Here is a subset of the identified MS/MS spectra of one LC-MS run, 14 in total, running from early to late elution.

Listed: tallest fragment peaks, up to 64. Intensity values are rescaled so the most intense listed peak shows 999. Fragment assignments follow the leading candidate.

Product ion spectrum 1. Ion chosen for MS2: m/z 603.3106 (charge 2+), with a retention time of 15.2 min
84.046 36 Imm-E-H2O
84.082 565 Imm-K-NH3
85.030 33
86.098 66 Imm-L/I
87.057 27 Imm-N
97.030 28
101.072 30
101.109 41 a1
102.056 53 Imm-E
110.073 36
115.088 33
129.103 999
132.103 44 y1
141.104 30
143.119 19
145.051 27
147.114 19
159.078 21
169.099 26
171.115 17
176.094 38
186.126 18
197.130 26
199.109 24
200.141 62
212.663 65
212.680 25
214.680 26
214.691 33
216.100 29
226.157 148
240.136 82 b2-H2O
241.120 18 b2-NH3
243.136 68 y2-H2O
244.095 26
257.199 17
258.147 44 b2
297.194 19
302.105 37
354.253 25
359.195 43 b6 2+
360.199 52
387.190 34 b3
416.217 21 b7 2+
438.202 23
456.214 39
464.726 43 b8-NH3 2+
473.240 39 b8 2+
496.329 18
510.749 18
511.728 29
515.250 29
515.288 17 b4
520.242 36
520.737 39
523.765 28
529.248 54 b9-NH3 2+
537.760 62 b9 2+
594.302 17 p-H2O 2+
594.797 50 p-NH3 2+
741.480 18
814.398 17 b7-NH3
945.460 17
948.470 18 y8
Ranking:
- KEEKTTNNEL [0.99]
Theoretical neutral mass: 1204.5935 Da
Mass error: +10.9 ppm
Share of listed intensity explained: 39%
Protein match: Coiled-coil domain-containing protein 112 (CCDC112, Q8NEF3)
Residues: 99-108
Species: Homo sapiens
Measured neutral mass: 1204.607 Da

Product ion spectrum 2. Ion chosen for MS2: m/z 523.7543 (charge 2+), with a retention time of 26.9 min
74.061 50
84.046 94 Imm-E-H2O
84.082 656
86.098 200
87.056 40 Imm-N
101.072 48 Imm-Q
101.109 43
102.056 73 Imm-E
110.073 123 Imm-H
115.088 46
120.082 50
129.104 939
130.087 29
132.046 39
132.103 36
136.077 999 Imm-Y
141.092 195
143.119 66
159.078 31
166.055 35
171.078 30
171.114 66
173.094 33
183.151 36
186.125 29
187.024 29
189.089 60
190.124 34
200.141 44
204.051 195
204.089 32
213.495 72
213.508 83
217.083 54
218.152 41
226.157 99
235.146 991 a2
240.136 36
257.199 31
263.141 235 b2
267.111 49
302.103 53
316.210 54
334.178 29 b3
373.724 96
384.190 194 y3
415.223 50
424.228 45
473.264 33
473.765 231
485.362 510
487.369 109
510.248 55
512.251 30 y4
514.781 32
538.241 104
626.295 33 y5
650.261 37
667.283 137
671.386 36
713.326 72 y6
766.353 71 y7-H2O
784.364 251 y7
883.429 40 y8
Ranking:
- YVASNQHEV [0.99]
Theoretical neutral mass: 1045.4829 Da
Mass error: +10.7 ppm
Share of listed intensity explained: 40%
Protein match: RE1-silencing transcription factor (REST, Q13127)
Residues: 339-347
Species: Homo sapiens
Measured neutral mass: 1045.494 Da

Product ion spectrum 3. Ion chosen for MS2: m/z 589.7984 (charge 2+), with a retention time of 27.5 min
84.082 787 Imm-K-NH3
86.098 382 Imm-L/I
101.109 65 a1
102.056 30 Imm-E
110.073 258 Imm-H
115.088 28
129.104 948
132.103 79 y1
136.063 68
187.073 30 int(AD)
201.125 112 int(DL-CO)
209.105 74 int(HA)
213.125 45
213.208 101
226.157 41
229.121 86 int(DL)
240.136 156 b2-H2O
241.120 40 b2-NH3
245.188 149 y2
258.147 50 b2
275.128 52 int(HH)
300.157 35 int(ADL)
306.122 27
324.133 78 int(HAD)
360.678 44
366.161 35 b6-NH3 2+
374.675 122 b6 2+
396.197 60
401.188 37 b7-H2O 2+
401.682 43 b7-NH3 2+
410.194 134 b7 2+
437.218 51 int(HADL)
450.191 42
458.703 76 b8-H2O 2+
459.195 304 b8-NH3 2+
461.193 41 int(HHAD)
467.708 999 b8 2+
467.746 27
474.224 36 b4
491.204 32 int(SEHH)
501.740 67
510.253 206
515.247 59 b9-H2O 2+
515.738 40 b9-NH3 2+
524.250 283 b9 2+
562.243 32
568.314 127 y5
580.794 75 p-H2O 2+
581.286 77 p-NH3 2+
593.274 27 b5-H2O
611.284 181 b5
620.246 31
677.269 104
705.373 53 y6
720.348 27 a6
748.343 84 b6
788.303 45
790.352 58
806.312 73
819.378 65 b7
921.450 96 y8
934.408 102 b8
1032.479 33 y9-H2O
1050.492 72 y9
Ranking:
- KESEHHADLL [0.99]
Theoretical neutral mass: 1177.5728 Da
Mass error: +8.1 ppm
Share of listed intensity explained: 74%
Protein match: Centromere protein F (CENPF, P49454)
Residues: 2325-2334
Species: Homo sapiens
Measured neutral mass: 1177.582 Da

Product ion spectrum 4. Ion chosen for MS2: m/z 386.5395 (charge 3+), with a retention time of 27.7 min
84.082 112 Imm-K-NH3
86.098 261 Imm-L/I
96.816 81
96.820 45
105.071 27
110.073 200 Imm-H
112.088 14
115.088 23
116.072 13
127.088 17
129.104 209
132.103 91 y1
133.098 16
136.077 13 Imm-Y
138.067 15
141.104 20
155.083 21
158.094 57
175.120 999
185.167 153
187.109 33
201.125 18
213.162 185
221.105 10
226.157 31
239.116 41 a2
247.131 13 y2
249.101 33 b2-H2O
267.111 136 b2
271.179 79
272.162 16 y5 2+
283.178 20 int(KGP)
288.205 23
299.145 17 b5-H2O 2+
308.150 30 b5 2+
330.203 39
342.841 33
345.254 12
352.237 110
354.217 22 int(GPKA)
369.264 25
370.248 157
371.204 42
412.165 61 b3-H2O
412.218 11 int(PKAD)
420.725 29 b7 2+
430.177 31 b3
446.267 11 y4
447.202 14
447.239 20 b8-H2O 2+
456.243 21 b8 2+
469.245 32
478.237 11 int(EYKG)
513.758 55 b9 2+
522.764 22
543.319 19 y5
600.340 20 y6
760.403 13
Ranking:
- HEYKGPKADL [0.99]
Theoretical neutral mass: 1156.5877 Da
Mass error: +7.8 ppm
Share of listed intensity explained: 33%
Protein match: Translocation protein SEC62 (SEC62, Q99442)
Residues: 284-293
Species: Homo sapiens
Measured neutral mass: 1156.597 Da

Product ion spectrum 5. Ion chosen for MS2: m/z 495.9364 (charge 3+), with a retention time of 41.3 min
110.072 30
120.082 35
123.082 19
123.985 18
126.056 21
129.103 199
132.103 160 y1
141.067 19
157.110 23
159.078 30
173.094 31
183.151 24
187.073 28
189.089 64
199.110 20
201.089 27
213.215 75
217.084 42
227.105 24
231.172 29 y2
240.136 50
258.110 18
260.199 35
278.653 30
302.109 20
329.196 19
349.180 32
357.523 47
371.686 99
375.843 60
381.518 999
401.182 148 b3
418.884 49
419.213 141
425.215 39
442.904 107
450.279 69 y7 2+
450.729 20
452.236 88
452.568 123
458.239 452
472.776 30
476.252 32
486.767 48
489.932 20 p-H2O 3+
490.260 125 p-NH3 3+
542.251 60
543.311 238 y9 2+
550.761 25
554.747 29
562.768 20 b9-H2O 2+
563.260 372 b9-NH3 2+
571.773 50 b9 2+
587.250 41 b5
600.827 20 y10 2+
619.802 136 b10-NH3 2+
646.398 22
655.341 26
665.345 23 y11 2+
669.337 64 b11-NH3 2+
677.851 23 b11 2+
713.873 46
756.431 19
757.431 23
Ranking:
- REDGERRQDIVL [0.99]
Theoretical neutral mass: 1484.7696 Da
Mass error: +12.0 ppm
Share of listed intensity explained: 30%
Protein match: Kinesin-like protein KIF1A (KIF1A, Q12756)
Residues: 520-531
Species: Homo sapiens
Measured neutral mass: 1484.787 Da

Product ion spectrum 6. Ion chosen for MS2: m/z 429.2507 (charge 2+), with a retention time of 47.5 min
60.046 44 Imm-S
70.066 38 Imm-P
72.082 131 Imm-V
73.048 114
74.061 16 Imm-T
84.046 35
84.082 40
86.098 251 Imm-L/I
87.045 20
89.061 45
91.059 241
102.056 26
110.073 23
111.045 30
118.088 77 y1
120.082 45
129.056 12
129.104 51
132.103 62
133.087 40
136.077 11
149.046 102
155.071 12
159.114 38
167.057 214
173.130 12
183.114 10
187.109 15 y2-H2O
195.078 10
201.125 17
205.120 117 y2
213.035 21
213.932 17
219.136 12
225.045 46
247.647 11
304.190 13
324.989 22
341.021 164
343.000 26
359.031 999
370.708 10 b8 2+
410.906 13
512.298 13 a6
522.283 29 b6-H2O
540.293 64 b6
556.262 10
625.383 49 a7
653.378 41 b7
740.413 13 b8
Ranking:
- RAGPGTLSV [0.90]
Theoretical neutral mass: 856.4767 Da
Mass error: +11.9 ppm
Share of listed intensity explained: 26%
Protein match: Filamin-B (FLNB, O75369)
Residues: 2411-2419
Species: Homo sapiens
Measured neutral mass: 856.487 Da

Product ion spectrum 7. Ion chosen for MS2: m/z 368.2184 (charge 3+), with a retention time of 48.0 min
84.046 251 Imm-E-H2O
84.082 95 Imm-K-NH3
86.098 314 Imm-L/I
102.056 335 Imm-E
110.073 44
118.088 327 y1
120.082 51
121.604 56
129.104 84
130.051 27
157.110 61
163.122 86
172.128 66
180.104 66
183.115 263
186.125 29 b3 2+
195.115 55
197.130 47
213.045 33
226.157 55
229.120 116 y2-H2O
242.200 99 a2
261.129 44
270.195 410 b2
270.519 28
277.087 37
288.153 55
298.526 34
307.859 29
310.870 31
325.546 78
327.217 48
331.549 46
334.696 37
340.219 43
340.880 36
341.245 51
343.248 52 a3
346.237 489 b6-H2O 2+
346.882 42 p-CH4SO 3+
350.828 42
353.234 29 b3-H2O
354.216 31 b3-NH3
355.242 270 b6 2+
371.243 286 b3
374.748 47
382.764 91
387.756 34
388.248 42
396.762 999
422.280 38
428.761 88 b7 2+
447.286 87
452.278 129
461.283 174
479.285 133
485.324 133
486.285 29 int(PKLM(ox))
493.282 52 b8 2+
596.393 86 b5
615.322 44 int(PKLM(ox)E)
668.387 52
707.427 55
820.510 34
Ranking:
- RLTPKLM(ox)EV [0.99]
Theoretical neutral mass: 1101.6216 Da
Mass error: +10.6 ppm
Share of listed intensity explained: 49%
Protein match: Eukaryotic translation initiation factor 3 subunit H (EIF3H, O15372)
Residues: 168-176
Species: Homo sapiens
Measured neutral mass: 1101.633 Da

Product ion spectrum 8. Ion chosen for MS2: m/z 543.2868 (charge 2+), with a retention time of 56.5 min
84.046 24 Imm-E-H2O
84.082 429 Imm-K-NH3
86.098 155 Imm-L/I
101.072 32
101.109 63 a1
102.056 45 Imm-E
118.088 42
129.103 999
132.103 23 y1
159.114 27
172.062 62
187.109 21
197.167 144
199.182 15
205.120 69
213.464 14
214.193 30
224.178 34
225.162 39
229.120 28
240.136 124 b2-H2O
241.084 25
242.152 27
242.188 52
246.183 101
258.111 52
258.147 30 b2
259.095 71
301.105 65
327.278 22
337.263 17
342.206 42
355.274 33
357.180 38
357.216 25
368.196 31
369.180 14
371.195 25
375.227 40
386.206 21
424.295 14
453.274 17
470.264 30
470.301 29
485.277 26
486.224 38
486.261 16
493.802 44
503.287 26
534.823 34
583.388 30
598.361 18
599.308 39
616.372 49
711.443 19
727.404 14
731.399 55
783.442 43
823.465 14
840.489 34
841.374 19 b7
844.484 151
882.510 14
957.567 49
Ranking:
- KENNPEEIL [0.90]
- TSISPFTFSV [0.05]
Theoretical neutral mass: 1084.5401 Da
Mass error: +17.5 ppm
Share of listed intensity explained: 23%
Protein match: Methyltransferase HEMK2 (HEMK2, Q9Y5N5)
Residues: 175-183
Species: Homo sapiens
Measured neutral mass: 1084.559 Da
Likely interfering peptide: KIIDIQEKV [z=2] - y1 118.088, b2 242.188, y2 246.183, b3 355.274, y3 375.227, b4 470.301, y4 503.287, b5 583.388, y5 616.372, b6 711.443, y6 731.399, b7 840.489, y7 844.484, y8 957.567

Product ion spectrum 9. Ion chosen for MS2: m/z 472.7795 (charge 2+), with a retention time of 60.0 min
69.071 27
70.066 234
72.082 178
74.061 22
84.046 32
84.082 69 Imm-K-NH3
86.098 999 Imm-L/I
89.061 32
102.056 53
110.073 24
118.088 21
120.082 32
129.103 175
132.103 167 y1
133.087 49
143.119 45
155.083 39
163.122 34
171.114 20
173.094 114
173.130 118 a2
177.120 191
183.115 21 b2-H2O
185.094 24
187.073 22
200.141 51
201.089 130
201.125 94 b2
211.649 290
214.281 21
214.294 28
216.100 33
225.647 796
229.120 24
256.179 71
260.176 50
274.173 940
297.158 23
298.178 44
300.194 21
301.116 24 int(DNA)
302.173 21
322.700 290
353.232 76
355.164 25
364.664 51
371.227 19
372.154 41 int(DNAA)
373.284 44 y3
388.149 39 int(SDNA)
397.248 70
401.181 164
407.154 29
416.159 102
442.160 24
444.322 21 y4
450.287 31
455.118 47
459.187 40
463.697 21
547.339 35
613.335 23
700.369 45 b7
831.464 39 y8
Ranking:
- ISDNAAKIL [0.99]
Theoretical neutral mass: 943.5338 Da
Mass error: +11.2 ppm
Share of listed intensity explained: 26%
Protein match: Serine/threonine-protein phosphatase 2A 56 kDa regulatory subunit gamma isoform (PPP2R5C, Q13362)
Residues: 359-367
Species: Homo sapiens
Measured neutral mass: 943.544 Da

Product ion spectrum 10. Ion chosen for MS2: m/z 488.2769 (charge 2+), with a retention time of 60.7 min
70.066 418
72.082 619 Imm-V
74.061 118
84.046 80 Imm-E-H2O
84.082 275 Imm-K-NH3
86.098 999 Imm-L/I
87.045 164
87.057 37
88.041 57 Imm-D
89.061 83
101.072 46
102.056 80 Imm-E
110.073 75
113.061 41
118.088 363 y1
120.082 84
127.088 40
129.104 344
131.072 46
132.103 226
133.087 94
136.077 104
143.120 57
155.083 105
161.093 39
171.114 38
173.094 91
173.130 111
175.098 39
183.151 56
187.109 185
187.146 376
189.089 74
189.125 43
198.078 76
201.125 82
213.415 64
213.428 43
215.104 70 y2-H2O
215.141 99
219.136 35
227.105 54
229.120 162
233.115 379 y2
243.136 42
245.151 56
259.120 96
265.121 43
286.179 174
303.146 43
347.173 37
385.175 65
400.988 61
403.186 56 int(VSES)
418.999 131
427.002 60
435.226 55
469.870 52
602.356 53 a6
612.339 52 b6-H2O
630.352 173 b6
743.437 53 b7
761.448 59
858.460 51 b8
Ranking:
- KVSESVIDV [0.90]
Theoretical neutral mass: 974.5284 Da
Mass error: +11.1 ppm
Share of listed intensity explained: 42%
Protein match: TATA element modulatory factor (TMF1, P82094)
Residues: 195-203
Species: Homo sapiens
Measured neutral mass: 974.539 Da

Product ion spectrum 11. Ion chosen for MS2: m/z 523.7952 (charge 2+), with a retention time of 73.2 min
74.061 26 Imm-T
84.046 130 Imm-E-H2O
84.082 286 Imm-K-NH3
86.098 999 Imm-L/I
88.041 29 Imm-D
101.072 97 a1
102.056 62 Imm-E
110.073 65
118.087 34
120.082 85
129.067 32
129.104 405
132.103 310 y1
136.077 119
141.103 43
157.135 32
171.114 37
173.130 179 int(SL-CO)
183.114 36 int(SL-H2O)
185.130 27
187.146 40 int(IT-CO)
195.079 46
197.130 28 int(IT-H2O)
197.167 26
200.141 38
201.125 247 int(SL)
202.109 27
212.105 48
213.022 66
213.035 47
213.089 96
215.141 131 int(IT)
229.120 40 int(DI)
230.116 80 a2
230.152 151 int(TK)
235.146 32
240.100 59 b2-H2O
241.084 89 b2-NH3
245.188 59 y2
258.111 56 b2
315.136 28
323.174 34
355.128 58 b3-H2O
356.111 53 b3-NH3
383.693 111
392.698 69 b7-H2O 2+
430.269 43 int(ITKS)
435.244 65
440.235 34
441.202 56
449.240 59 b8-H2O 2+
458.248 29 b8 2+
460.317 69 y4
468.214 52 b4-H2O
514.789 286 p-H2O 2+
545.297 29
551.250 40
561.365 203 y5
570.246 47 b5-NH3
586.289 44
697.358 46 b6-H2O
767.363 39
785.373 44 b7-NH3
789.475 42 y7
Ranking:
- QEDITKSLL [0.99]
Theoretical neutral mass: 1045.5655 Da
Mass error: +9.8 ppm
Share of listed intensity explained: 70%
Protein match: Inositol monophosphatase 1 (IMPA1, P29218)
Residues: 151-159
Species: Homo sapiens
Measured neutral mass: 1045.576 Da

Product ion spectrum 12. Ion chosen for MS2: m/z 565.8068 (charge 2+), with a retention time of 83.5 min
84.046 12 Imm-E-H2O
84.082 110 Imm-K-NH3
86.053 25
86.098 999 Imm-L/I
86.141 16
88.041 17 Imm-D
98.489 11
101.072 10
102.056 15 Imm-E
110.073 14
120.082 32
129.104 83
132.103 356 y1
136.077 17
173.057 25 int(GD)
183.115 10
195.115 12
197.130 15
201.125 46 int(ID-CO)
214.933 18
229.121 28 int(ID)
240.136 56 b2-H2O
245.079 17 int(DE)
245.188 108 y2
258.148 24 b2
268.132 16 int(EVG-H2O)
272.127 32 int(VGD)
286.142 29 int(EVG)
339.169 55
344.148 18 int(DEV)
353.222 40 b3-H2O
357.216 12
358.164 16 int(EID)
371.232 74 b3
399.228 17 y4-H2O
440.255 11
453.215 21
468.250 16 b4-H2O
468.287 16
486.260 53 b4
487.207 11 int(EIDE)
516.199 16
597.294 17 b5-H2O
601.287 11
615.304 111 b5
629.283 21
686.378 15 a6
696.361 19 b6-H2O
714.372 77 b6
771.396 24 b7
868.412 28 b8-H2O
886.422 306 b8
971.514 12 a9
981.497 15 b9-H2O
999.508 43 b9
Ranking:
- KEIDEVGDLL [0.99]
Theoretical neutral mass: 1129.5867 Da
Mass error: +10.9 ppm
Share of listed intensity explained: 87%
Protein match: Serine palmitoyltransferase 2 (SPTLC2, O15270)
Residues: 526-535
Species: Homo sapiens
Measured neutral mass: 1129.599 Da

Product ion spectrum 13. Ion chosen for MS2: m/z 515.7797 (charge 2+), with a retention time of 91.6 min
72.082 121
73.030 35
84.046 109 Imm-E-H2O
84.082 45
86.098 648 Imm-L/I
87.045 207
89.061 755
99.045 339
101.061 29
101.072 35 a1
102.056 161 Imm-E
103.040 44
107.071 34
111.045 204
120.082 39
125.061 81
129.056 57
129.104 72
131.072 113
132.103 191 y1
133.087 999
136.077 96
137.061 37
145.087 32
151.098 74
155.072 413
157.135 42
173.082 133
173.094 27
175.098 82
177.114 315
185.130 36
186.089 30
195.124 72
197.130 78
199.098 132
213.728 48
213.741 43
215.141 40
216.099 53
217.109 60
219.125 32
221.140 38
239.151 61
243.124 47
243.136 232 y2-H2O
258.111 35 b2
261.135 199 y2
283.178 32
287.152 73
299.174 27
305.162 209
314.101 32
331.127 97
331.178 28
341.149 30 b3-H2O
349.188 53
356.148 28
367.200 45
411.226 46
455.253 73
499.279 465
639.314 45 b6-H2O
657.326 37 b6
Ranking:
- QETIGQIEL [0.98]
Theoretical neutral mass: 1029.5342 Da
Mass error: +10.3 ppm
Share of listed intensity explained: 21%
Protein match: Intermediate filament family orphan 2 (IFFO2, Q5TF58)
Residues: 432-440
Species: Homo sapiens
Measured neutral mass: 1029.545 Da

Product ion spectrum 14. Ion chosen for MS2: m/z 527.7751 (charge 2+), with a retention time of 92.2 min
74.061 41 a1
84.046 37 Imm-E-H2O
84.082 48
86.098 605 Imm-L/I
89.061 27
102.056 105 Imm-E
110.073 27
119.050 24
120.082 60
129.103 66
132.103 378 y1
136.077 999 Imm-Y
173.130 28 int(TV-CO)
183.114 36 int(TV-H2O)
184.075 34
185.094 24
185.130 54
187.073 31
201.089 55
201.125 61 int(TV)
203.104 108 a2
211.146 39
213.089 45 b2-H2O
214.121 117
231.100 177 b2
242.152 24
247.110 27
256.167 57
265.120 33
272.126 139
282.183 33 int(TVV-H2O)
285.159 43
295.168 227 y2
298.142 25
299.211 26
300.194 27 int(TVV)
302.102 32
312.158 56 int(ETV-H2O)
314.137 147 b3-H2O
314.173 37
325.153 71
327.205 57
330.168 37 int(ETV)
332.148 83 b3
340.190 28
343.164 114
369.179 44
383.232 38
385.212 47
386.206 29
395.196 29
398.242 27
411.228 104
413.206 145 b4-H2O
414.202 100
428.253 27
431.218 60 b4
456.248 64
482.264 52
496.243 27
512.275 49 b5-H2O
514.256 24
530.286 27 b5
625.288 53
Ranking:
- TETVVTEYL [0.99]
Theoretical neutral mass: 1053.5230 Da
Mass error: +12.0 ppm
Share of listed intensity explained: 64%
Protein match: Eukaryotic translation initiation factor 4 gamma 2 (EIF4G2, P78344)
Residues: 548-556
Species: Homo sapiens
Measured neutral mass: 1053.536 Da

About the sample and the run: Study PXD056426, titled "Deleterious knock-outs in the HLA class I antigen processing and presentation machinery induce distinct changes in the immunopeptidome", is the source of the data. Taxon: Homo sapiens. Sample details: strain: HAP1; material: cultured cells; extract: HLA class I immunopeptides (W6/32 immunoprecipitation). The spectra come from peptides that were not subjected to protease digestion. Run on Q Exactive HF, fragmented with HCD.